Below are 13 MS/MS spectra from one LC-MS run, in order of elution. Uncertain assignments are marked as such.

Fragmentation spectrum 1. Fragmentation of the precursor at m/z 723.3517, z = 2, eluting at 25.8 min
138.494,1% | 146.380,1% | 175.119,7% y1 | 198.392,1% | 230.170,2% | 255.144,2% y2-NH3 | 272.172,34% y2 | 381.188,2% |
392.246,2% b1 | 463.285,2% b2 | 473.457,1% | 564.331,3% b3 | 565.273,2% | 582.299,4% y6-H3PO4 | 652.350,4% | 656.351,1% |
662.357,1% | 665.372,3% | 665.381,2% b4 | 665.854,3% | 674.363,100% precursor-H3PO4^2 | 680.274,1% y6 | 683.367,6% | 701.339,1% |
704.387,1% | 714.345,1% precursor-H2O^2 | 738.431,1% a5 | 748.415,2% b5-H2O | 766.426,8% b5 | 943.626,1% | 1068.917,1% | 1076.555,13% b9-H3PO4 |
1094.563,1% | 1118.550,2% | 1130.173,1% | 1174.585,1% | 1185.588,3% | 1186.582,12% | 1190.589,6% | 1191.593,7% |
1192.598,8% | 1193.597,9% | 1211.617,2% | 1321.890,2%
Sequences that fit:
  [TMTpro]-SATTTPSGS[Phospho]PR, probability 0.95
  [TMTpro]-SATTTPS[Phospho]GSPR, probability 0.05
PTMs: a TMTpro tag on the N-terminus and phosphorylation on S9 | Backbone bonds with an ion: 7 of 10 | Protein: AP2-associated protein kinase 1 (AAK1, Q2M2I8)

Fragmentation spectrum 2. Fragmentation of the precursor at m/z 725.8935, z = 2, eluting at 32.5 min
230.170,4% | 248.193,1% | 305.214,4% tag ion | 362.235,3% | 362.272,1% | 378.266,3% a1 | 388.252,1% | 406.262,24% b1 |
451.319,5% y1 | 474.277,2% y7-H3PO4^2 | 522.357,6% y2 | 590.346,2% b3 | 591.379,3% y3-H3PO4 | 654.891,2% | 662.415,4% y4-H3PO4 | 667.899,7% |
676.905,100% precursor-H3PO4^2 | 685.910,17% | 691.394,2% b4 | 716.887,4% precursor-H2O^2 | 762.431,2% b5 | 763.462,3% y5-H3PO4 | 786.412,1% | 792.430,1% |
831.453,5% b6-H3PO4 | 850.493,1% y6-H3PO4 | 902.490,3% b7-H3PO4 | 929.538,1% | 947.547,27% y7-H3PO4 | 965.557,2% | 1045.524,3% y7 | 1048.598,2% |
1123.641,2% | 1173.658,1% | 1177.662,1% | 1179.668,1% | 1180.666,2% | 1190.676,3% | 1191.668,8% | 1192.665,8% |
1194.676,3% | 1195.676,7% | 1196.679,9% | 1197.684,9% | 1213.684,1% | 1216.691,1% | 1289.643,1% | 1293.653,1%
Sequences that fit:
  [TMTpro]-TPSTAS[Phospho]AK[TMTpro], probability 0.99
PTMs: a TMTpro tag on the N-terminus, phosphorylation on S6 and a TMTpro tag on K8 | Backbone bonds with an ion: 6 of 7 | Protein: Pecanex-like protein 3 (PCNX3, Q9H6A9)

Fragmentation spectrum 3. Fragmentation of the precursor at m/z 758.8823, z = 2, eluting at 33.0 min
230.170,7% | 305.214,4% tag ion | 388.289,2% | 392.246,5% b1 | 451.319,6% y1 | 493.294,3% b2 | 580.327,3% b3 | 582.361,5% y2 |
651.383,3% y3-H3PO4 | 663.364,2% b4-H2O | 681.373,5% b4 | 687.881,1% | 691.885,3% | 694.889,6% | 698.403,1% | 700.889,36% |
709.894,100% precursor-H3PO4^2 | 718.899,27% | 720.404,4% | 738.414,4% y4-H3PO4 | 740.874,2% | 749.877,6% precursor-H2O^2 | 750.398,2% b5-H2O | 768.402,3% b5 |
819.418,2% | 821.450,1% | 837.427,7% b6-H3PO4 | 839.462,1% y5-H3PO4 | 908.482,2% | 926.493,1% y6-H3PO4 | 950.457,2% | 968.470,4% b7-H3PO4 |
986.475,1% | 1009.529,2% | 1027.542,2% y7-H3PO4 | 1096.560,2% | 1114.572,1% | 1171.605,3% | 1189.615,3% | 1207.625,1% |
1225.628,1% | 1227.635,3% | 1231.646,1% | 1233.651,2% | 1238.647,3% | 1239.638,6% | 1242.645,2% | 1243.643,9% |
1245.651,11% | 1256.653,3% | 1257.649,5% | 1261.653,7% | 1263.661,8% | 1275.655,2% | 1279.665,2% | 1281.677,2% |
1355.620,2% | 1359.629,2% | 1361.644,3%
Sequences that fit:
  [TMTpro]-STSTSS[Phospho]MK[TMTpro], probability 0.95
PTMs: a TMTpro tag on the N-terminus, phosphorylation on S6 and a TMTpro tag on K8 | Backbone bonds with an ion: 7 of 7 | Protein: Microtubule-associated protein 4 (MAP4, P27816)

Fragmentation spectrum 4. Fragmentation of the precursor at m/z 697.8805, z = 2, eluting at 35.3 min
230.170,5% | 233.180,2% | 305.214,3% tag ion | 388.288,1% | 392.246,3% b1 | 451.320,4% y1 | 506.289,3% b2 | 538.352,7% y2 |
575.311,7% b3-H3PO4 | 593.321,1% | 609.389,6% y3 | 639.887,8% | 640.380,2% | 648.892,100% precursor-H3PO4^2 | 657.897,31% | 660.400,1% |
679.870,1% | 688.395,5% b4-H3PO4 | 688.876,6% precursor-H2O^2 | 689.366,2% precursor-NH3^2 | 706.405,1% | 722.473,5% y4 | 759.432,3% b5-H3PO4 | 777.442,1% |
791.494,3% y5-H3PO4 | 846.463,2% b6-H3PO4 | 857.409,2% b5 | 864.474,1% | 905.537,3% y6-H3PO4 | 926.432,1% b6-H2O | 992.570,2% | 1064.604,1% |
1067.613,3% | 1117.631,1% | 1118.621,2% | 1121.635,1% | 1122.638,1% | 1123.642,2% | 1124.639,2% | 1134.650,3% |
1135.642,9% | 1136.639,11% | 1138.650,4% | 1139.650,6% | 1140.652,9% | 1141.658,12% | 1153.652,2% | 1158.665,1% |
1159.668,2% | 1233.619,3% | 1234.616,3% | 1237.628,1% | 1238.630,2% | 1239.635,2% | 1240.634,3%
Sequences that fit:
  [TMTpro]-SNS[Phospho]LASK[TMTpro], probability 0.99
PTMs: a TMTpro tag on the N-terminus, phosphorylation on S3 and a TMTpro tag on K7 | Backbone bonds with an ion: 6 of 6

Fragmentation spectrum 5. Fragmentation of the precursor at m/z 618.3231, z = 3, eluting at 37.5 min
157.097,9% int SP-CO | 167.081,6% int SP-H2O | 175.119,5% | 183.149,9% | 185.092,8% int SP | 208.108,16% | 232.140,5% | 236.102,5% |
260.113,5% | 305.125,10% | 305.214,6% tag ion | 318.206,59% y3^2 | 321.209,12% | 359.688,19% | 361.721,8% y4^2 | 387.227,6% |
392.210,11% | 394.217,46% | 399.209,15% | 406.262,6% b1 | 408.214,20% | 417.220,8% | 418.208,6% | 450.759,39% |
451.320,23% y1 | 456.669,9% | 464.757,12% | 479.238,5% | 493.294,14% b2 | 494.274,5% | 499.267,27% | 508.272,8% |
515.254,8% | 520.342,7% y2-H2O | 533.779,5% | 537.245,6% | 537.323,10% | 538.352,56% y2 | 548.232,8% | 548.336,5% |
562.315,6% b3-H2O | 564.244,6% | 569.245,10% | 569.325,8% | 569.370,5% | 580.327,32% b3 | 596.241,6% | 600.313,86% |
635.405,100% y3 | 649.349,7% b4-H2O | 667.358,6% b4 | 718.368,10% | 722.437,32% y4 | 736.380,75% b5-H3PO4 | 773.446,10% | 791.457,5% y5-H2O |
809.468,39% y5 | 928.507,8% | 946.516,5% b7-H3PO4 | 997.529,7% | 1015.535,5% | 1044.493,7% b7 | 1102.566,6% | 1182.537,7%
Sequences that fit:
  [TMTpro]-TSSSS[Phospho]PLSSPSK[TMTpro], probability 0.98
PTMs: a TMTpro tag on the N-terminus, phosphorylation on S5 and a TMTpro tag on K12 | Backbone bonds with an ion: 9 of 11 | Protein: Testis-expressed protein 2 (TEX2, Q8IWB9)

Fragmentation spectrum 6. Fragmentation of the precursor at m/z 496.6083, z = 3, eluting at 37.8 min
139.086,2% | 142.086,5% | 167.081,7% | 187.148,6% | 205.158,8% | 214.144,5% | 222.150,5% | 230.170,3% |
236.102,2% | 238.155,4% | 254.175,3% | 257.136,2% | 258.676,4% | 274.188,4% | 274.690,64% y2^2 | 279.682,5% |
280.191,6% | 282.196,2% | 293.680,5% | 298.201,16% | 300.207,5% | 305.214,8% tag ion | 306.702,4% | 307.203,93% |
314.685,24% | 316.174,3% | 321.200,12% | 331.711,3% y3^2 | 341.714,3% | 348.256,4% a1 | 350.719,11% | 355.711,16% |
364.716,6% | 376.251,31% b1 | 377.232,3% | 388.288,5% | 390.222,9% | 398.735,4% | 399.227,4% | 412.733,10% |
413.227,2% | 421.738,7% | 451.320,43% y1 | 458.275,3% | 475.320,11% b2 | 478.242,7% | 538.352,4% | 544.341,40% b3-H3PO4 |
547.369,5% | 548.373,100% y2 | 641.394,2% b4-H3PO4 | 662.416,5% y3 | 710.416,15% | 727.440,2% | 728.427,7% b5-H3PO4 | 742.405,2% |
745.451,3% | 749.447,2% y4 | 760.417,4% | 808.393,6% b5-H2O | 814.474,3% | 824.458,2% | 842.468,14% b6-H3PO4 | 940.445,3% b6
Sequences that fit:
  [TMTpro]-AVS[Phospho]PSNPK[TMTpro], probability 0.99
PTMs: a TMTpro tag on the N-terminus, phosphorylation on S3 and a TMTpro tag on K8 | Backbone bonds with an ion: 6 of 7 | Protein: Ensconsin (MAP7, Q14244)

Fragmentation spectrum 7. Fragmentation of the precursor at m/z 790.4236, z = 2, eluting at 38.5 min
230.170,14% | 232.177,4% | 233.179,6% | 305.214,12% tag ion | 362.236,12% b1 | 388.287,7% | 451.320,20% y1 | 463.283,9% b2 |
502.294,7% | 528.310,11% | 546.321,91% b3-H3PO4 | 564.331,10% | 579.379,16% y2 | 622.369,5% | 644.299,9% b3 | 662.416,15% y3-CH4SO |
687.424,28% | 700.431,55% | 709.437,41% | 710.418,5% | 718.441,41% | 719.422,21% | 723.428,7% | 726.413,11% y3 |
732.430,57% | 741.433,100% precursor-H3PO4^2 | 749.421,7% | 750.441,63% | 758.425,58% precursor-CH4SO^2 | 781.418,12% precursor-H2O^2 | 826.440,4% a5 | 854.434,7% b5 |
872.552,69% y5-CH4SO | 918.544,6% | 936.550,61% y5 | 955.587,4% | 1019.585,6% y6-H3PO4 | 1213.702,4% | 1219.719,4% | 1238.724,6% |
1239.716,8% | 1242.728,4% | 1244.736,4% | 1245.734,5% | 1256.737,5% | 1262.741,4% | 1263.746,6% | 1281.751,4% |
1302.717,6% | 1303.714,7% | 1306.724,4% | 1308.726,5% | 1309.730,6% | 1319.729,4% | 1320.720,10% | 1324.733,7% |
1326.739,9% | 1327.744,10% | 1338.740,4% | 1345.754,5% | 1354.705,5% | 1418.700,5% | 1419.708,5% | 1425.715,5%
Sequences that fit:
  [TMTpro]-GTT[Phospho]PLM[Oxidation]QK[TMTpro], probability 0.99
PTMs: a TMTpro tag on the N-terminus, phosphorylation on T3, oxidation on M6 and a TMTpro tag on K8 | Backbone bonds with an ion: 6 of 7 | Protein: Isoform 1AC of Catenin delta-1 (CTNND1, O60716-3)

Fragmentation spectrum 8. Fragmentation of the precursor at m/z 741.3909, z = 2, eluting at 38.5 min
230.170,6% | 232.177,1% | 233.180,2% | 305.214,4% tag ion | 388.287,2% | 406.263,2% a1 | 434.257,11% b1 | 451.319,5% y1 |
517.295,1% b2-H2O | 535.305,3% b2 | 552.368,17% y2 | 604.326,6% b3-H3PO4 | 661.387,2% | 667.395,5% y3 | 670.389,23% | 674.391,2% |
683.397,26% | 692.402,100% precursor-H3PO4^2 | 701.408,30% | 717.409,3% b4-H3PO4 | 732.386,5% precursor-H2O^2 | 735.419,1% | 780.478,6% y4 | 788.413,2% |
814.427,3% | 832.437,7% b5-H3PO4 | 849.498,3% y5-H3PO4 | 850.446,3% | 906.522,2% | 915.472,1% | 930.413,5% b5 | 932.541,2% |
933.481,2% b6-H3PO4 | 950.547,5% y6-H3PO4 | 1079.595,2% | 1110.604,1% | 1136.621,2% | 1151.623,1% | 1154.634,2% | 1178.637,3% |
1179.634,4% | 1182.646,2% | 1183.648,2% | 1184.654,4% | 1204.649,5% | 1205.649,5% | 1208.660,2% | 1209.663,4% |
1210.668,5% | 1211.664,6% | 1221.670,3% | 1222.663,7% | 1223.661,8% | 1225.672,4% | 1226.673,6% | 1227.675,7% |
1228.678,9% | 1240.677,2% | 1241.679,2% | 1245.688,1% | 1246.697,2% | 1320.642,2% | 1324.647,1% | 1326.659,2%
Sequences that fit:
  [TMTpro]-ETS[Phospho]LDTK[TMTpro], probability 0.98
PTMs: a TMTpro tag on the N-terminus, phosphorylation on S3 and a TMTpro tag on K7 | Backbone bonds with an ion: 6 of 6 | Protein: Glial fibrillary acidic protein (GFAP, P14136)

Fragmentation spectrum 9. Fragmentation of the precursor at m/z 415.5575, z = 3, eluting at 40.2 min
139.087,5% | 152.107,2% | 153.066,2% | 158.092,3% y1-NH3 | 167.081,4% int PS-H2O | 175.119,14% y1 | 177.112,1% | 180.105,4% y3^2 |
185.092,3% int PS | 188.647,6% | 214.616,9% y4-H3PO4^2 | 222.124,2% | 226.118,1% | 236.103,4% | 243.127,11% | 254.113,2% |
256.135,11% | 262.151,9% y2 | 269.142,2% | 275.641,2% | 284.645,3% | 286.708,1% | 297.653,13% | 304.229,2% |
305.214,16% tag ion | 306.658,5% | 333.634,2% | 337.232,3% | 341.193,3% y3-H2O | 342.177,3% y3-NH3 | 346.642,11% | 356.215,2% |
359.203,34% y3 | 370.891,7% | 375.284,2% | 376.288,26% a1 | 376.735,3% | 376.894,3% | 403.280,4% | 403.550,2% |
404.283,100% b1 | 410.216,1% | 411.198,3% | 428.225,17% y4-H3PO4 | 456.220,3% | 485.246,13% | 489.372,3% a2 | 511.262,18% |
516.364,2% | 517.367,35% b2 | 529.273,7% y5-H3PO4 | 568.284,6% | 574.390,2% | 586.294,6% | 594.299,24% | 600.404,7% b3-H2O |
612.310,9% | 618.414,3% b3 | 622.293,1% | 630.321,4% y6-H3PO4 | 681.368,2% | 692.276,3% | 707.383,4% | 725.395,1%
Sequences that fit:
  [TMTpro]-VLTTS[Phospho]PSR, probability 0.99
PTMs: a TMTpro tag on the N-terminus and phosphorylation on S5 | Backbone bonds with an ion: 6 of 7 | Protein: Pleckstrin homology-like domain family B member 1 (PHLDB1, Q86UU1)

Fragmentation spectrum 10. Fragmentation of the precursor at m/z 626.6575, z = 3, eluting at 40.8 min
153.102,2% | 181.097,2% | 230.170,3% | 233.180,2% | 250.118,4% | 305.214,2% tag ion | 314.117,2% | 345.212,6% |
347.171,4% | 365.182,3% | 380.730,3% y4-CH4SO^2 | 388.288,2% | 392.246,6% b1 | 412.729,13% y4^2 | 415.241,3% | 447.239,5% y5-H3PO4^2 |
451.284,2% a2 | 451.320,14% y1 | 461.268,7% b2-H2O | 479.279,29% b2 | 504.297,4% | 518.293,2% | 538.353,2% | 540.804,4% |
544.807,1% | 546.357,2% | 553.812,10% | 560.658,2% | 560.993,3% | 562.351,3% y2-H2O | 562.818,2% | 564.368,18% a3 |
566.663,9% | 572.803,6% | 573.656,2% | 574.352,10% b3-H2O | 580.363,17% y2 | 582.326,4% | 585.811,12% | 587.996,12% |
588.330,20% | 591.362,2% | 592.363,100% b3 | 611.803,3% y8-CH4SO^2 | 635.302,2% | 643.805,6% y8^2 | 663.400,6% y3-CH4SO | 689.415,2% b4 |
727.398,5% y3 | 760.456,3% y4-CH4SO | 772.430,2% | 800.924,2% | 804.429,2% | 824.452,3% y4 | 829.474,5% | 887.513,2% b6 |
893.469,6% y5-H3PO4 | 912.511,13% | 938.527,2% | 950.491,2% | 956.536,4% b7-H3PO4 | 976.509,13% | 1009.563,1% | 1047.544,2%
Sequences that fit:
  [TMTpro]-SSLPPTS[Phospho]PM[Oxidation]EK[TMTpro], probability 0.99
PTMs: a TMTpro tag on the N-terminus, phosphorylation on S7, oxidation on M9 and a TMTpro tag on K11 | Backbone bonds with an ion: 9 of 10 | Protein: NHS-like protein 2 (NHSL2, Q5HYW2)

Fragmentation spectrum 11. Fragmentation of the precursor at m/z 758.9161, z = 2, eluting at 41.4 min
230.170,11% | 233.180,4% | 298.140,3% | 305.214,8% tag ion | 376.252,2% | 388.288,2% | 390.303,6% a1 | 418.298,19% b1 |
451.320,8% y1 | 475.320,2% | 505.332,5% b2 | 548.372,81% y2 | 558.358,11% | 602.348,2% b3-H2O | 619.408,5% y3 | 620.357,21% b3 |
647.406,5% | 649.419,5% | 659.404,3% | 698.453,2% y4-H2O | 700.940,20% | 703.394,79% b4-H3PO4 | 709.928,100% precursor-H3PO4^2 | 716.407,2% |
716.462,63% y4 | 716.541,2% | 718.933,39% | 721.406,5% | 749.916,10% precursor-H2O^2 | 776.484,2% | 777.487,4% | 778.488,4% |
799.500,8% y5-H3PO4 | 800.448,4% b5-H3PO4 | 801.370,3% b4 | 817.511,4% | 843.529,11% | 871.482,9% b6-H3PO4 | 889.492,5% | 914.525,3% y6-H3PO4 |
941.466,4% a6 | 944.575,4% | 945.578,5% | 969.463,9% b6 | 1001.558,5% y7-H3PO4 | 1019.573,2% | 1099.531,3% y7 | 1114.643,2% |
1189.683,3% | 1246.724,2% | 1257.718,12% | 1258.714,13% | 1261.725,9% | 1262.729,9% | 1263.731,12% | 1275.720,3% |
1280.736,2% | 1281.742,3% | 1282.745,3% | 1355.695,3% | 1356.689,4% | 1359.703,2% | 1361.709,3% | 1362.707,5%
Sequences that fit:
  [TMTpro]-LSDT[Phospho]PAPK[TMTpro], probability 0.99
PTMs: a TMTpro tag on the N-terminus, phosphorylation on T4 and a TMTpro tag on K8 | Backbone bonds with an ion: 7 of 7 | Protein: INO80 complex subunit E (INO80E, Q8NBZ0)

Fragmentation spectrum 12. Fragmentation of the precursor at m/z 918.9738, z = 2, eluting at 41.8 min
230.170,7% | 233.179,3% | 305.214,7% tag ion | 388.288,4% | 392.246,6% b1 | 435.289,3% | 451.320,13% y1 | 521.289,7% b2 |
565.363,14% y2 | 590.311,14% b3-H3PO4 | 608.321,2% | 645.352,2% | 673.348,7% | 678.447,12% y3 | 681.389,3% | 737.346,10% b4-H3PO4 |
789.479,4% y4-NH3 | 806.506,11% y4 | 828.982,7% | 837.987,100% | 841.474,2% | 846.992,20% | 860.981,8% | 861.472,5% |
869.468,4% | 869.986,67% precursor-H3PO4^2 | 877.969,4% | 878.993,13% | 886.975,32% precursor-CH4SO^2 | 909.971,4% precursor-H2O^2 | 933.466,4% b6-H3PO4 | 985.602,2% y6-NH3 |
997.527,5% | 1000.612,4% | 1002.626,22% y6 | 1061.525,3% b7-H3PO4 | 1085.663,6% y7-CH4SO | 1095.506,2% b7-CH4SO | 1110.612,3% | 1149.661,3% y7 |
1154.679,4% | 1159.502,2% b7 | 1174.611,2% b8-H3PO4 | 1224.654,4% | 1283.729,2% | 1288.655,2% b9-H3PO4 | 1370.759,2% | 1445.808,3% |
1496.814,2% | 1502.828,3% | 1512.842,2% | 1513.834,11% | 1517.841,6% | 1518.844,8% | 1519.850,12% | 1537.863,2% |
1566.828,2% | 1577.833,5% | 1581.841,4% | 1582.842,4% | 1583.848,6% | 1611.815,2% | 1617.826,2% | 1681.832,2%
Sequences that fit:
  [TMTpro]-SES[Phospho]M[Oxidation]PVQLNK[TMTpro], probability 0.99
PTMs: a TMTpro tag on the N-terminus, phosphorylation on S3, oxidation on M4 and a TMTpro tag on K10 | Backbone bonds with an ion: 8 of 9 | Protein: TBC1 domain family member 5 (TBC1D5, Q92609)

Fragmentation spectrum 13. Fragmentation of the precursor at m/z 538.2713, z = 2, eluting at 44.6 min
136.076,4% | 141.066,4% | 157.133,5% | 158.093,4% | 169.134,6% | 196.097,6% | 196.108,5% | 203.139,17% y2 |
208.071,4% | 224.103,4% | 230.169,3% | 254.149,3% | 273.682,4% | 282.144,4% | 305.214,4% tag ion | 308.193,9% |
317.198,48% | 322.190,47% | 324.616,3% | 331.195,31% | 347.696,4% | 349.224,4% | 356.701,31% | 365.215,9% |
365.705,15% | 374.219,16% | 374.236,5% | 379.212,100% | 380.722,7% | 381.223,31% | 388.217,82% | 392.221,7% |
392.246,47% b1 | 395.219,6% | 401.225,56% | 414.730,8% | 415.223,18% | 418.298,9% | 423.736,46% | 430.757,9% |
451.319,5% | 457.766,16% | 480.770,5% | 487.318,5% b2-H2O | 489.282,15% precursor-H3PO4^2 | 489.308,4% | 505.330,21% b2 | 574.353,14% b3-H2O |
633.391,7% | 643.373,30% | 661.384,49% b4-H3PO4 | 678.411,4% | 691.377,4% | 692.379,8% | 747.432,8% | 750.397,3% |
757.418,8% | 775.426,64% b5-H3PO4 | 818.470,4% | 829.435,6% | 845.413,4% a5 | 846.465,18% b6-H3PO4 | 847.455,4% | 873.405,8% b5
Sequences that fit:
  [TMTpro]-SISS[Phospho]NAL, probability 0.50
  [TMTpro]-SIS[Phospho]SNAL, probability 0.50
Protein: Phosphatidylinositol-3,5-bisphosphate 3-phosphatase MTMR14 (MTMR14, Q8NCE2)

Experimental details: Species sampled: Homo sapiens. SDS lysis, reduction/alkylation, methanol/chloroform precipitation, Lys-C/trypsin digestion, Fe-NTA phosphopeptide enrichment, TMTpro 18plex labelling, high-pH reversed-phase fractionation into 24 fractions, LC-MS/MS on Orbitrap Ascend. The sample: run type: fraction series; extract: Fe-NTA phosphopeptide enrichment; fraction: 22. Peptides were generated by digestion with trypsin. Fragmentation by HCD; spectra measured on Orbitrap Ascend.